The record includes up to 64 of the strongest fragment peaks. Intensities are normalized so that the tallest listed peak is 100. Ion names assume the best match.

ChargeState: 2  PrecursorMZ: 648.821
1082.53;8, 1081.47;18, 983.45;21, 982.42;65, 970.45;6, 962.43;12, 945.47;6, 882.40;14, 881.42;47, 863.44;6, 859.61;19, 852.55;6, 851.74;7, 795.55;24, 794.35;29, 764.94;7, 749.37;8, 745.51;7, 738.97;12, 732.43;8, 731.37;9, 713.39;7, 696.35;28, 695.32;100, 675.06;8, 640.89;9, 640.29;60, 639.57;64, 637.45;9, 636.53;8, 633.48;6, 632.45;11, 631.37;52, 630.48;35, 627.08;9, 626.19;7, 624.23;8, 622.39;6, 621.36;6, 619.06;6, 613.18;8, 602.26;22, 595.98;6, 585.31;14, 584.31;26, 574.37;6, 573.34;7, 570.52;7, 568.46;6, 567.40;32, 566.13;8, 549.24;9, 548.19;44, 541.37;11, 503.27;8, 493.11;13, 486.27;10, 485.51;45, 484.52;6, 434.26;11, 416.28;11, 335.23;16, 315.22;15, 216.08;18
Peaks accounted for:
mz,ion
695.32,y5
982.42,y8
639.57,parent-H2O²⁺
881.42,y7
548.19,y4
794.35,y6
696.35,y5 M+1
584.31,b6-H2O
602.26,b6
983.45,y8 M+1
1081.47,y9
216.08,b2
335.23,y2
315.22,b3
882.40,y7 M+1
962.43,b9
434.26,y3
541.37,y9²⁺
416.28,b4
731.37,b7-H2O
549.24,y4 M+1
1082.53,y9 M+1
503.27,b5
749.37,b7
945.47,b9-NH3
First choice: TNVTSVFNVC[Carbamidomethyl]R
Est. probability: 99%
Other candidates: none
Molecular formula: C54H89N17O18S
Calculated monoisotopic mass: 1295.6292 Da
Bonds covered: 8 of 10
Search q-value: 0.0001
Precursor neutral mass: 1295.627 Da
Order taken from the database: T1-N2, C10-R11

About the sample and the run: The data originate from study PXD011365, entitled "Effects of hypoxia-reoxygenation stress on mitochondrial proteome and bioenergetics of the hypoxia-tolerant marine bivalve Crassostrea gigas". Derived from Magallana gigas. Experimental condition: material: gill mitochondria; extract: phosphoprotein-enriched mitochondrial proteins. The protein sample was treated with trypsin for digestion. MS/MS fragmentation: CID. Fragment tolerance: 0.5 m/z.